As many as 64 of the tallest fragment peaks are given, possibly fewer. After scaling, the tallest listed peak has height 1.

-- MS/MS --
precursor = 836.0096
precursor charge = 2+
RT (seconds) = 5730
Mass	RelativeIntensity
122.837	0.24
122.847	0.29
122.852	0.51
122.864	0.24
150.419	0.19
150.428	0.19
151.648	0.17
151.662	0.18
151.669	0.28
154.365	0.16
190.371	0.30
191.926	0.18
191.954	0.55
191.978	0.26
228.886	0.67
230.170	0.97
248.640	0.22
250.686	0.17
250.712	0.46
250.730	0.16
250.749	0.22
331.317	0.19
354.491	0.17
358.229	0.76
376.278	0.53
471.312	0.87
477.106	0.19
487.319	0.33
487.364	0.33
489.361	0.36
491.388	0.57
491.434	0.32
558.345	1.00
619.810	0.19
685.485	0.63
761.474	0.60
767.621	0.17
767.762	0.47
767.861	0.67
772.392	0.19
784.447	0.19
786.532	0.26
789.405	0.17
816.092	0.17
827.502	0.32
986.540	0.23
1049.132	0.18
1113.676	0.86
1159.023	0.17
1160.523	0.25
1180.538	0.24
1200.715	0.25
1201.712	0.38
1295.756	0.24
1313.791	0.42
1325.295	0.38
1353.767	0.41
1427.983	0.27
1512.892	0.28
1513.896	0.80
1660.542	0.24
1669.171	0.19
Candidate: [TMT6plex]-QLSPETTPVLK[TMT6plex]
Certainty: 0.99
PTMs: a TMT 6/10/11-plex tag on the N-terminus and a TMT 6/10/11-plex tag on K11 | Explained intensity: 36% | Backbone bonds with an ion: 8 of 10 | Order taken from the database: P4-E5, P8-V9
Ion assignments: 376.278 y1, 489.361 y2, 685.485 y4, 786.532 y5, 1113.676 y8, 1200.715 y9, 1313.791 y10, 358.229 b1, 471.312 b2, 558.345 b3, 784.447 b5, 986.540 b7, 1295.756 b10, 827.502 p-17^2, 230.170 cleaved tag

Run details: Organism(s): Lacticaseibacillus rhamnosus. Vesicles lysed in 8 M urea, reduced with DTT, alkylated with iodoacetamide, trypsin digested, C18 desalted, TMT 6-plex labelled and pooled; nano-LC on PepMap C18 50 cm, 180 min gradient, Orbitrap Exploris 480. Experimental condition: strain: BS-Pro-8 (KCTC 15876BP); material: bacterial vesicles (extracellular vesicles and cell-derived vesicles, pooled); method: TMT 6-plex, nano-LC C18, Orbitrap Exploris 480; tmt channels: extracellular vesicles and cell-derived vesicles. Digestion enzyme: trypsin. Tandem mass spectra were obtained by HCD.